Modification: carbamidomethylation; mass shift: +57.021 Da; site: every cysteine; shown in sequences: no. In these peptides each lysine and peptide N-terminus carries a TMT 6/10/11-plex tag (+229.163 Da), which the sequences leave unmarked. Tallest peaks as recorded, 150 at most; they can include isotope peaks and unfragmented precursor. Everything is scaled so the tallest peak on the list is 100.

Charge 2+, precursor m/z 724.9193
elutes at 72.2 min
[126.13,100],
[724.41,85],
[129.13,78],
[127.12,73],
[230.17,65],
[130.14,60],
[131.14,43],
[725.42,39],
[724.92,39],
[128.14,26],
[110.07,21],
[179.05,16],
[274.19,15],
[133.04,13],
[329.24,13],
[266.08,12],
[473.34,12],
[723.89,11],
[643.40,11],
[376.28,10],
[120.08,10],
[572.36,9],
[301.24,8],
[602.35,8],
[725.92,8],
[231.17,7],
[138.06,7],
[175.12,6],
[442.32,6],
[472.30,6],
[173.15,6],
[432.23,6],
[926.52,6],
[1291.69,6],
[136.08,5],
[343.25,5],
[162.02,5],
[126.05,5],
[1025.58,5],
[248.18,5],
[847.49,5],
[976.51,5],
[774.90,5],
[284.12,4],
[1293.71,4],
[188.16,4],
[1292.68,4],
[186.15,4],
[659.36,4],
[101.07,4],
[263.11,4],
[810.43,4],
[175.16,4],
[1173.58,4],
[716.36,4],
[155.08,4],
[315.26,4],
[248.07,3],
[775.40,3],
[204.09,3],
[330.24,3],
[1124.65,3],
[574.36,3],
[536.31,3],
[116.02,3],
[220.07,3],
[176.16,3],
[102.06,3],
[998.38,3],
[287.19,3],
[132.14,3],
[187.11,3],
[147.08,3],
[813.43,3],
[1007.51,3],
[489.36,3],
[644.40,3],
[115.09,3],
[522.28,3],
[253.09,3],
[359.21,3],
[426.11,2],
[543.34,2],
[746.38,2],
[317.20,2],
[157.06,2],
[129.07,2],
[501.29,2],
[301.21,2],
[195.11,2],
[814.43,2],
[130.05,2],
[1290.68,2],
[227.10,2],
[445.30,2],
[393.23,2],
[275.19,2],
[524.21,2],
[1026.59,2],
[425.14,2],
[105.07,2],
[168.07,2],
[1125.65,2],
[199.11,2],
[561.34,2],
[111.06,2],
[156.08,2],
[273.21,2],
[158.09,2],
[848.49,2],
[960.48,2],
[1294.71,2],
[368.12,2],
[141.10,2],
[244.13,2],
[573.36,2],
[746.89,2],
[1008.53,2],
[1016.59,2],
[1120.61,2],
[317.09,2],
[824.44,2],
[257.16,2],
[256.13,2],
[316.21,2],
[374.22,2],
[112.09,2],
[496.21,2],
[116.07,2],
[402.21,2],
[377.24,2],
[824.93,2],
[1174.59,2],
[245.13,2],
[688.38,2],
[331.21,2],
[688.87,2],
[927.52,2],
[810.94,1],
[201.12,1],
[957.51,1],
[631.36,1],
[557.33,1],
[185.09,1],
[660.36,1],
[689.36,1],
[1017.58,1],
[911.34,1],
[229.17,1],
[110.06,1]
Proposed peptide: VLCPYNPK, 95%
Chemical formula: C61[13C]8H111N13[15N]2O16S
Calculated mass: 1447.8263 Da
Cleavages seen: 5 of 7
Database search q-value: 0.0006
From protein: Polymeric immunoglobulin receptor (PIGR, A0A9L0T780)
Identified fragments:
tag reporter 126.13
tag reporter 127.12
tag reporter 128.14
tag reporter 129.13
tag reporter 130.14
tag reporter 131.14
tag reporter 13C 132.14
immonium C(cam) 133.04
immonium Y 136.08
tag ion 230.17
tag ion 13C 231.17
a1 301.24
b1 329.24
b1 13C 330.24
y1 376.28
b2 442.32
y2 473.34
a3 574.36
b3 602.35
y5 847.49
y5 13C 848.49
b6 976.51
y6 1007.51
y7 1120.61

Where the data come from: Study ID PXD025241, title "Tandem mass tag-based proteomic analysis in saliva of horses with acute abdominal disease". Organism of origin: Equus caballus. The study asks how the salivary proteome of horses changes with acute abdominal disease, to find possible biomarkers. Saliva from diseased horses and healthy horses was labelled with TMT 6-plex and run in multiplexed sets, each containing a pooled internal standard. The digesting enzyme was trypsin. The instrument used was Q Exactive Plus.